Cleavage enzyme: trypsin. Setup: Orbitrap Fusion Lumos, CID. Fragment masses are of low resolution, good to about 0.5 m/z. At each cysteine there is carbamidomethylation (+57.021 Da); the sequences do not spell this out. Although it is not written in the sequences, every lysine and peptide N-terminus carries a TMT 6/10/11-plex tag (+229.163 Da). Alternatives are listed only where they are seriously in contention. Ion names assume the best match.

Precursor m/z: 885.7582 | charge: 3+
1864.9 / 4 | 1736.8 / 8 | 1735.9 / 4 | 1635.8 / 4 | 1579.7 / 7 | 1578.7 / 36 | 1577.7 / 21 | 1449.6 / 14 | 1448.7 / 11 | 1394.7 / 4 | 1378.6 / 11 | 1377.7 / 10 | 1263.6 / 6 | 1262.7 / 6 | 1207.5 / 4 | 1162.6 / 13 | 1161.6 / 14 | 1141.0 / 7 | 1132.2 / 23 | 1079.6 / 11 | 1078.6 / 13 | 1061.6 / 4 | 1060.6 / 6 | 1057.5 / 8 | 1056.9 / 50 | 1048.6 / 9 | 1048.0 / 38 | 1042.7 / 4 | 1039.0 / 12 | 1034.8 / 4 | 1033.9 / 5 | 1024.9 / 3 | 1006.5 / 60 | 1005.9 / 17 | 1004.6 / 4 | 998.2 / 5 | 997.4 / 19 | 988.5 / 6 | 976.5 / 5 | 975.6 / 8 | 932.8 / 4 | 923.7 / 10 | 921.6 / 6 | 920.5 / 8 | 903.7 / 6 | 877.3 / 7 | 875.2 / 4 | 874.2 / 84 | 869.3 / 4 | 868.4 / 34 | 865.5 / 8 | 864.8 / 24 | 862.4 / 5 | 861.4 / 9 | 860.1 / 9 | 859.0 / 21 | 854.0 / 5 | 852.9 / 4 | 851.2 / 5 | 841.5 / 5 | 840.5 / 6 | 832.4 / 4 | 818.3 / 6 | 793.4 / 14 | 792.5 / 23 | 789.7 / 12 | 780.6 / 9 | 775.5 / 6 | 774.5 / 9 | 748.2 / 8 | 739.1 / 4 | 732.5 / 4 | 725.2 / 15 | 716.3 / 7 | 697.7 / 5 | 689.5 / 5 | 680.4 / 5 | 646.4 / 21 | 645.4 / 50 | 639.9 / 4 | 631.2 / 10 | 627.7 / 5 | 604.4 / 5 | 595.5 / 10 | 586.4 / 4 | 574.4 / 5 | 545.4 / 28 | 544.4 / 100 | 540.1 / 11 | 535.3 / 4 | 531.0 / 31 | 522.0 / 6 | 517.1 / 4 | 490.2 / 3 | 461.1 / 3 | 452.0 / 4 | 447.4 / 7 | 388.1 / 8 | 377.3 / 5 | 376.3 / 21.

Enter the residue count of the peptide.
Residues: 21.

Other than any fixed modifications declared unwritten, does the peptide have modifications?
Yes, oxidation on M17.

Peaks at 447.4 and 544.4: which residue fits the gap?
Delta = 97.0; match: proline (P) (residue mass 97.1).

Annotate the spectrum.
mz,ion
376.3,y1 +K
447.4,y2 +A
544.4,y3 +P
792.5,y5 +M[Oxidation]T
920.5,y6 +Q
1078.6,y8 +GT
540.1,y8++
604.4,y9++ +E
639.9,y10++ +A
574.4,b3 +ASW
732.5,b5 +AS
861.4,b6 +E
975.6,b7 +N
1161.6,b9 +GE
1262.7,b10 +T
1377.7,b11 +D
689.5,b11++
1448.7,b12 +A
725.2,b12++
1577.7,b13 +E
789.7,b13++
1735.9,b15 +GT
868.4,b15++
1056.9,b18++ +QM[Oxidation]T
774.5,y5-H2O
1060.6,y8-H2O
680.4,b11-H2O++
780.6,b13-H2O++
923.7,b16-H2O++
645.4,y4 or b4
1005.9,b17++ or y17++
377.3,y1 M+1
545.4,y3 M+1
793.4,y5 M+1
862.4,b6 M+1
921.6,y6 M+1
976.5,b7 M+1
1079.6,y8 M+1
1162.6,b9 M+1
1263.6,b10 M+1
1378.6,b11 M+1

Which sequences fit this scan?
- ASWASENGETDAEGTQM[Oxidation]TPAK, probability 99%